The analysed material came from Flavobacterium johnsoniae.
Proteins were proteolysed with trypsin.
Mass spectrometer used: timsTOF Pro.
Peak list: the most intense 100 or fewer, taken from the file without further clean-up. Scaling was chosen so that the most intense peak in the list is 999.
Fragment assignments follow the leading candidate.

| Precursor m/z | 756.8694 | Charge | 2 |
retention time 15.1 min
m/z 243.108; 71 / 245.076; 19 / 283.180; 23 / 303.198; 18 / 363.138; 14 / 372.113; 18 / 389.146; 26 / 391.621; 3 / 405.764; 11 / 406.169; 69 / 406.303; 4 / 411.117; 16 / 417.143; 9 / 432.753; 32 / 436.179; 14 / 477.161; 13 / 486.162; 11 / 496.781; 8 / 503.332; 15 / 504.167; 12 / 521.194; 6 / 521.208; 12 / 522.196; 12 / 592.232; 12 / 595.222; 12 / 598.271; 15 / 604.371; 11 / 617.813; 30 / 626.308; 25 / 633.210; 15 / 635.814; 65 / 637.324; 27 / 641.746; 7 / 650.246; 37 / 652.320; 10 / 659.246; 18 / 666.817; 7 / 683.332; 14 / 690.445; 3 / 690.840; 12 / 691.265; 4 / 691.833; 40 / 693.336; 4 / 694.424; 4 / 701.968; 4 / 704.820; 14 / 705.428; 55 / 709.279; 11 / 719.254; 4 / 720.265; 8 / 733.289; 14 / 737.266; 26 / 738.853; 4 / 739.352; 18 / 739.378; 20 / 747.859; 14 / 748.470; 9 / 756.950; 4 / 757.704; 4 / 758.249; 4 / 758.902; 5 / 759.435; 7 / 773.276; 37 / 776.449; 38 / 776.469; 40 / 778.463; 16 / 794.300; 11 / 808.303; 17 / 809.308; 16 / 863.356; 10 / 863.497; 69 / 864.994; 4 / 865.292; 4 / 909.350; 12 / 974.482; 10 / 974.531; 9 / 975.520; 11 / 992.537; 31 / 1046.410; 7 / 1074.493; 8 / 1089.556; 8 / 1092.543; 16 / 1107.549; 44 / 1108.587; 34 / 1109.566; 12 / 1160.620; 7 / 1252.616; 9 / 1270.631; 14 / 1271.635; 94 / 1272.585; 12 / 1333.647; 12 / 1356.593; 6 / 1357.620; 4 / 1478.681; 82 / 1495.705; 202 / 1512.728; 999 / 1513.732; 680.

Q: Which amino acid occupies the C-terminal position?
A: Arginine (R)

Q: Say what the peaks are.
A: [(243.11, "b2"), (389.15, "b3-NH3"), (406.17, "b3"), (503.33, "y4"), (504.17, "b4-NH3"), (521.21, "b4"), (604.37, "y5"), (633.21, "b5-NH3"), (635.81, "y11(2+)"), (650.25, "b5"), (690.84, "y12-H2O(2+)"), (705.43, "y6"), (709.28, "a6"), (719.25, "b6-H2O"), (737.27, "b6"), (747.86, "precursor-H2O(2+)"), (759.44, "y7-NH3"), (776.47, "y7"), (808.30, "b7"), (809.31, "b7 M+1"), (863.50, "y8"), (909.35, "b8"), (974.53, "y9-H2O"), (975.52, "y9-NH3"), (992.54, "y9"), (1089.56, "y10-H2O"), (1107.55, "y10"), (1252.62, "y11-H2O"), (1270.63, "y11"), (1512.73, "precursor"), (1513.73, "precursor M+1")]

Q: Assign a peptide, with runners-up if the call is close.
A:
* NQYDESATTSIKR, probability 99%

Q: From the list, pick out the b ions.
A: b2, b3, b4, b5, b6, b7 and b8.

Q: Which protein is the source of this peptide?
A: UvrABC system protein A (BKM63_21685, A0A1J7CK40), residues 386 to 398; number of other genes with the same peptide: 1.

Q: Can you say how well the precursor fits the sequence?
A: m/z calculated: 756.8681. Resulting error: +1.7 ppm.

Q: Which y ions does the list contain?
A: y4, y5, y6, y7, y8, y9, y10 and y11.